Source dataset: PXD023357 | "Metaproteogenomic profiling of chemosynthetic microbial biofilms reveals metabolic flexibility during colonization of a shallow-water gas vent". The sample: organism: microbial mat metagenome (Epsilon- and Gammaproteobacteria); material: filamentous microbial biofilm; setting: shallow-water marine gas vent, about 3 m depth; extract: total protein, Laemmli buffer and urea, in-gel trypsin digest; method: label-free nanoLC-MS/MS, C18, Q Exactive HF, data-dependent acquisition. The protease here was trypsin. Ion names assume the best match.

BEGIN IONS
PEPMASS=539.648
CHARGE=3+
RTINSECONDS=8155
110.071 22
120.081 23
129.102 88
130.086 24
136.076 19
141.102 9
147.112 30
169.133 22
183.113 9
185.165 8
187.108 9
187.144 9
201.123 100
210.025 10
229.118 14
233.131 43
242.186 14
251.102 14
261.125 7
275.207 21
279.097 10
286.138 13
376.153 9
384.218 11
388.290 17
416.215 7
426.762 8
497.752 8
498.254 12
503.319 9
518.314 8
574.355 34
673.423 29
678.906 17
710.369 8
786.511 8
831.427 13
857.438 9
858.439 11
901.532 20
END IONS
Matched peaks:
y1: 147.112
y2: 275.207
y3: 388.290
y4: 503.319
y5: 574.355
y6: 673.423
y7: 786.511
y8: 901.532
y12++: 678.906
b2: 261.125
b3: 376.153
b7: 831.427
b7++: 416.215
y1-H2O: 129.102
y1-NH3: 130.086
a2: 233.131
parent-CH4SO+++: 518.314
int VAD: 286.138
Leading candidate: M[Oxidation]IDVLKDIVADIKK
Assignment confidence: 0.99
Formula: C72H129N17O22S
Calculated mass: 1615.9219 Da
Explained intensity: 52%
Precursor neutral mass: 1615.922 Da
Order not fixed by the main ion series: M1-I2, V4-K6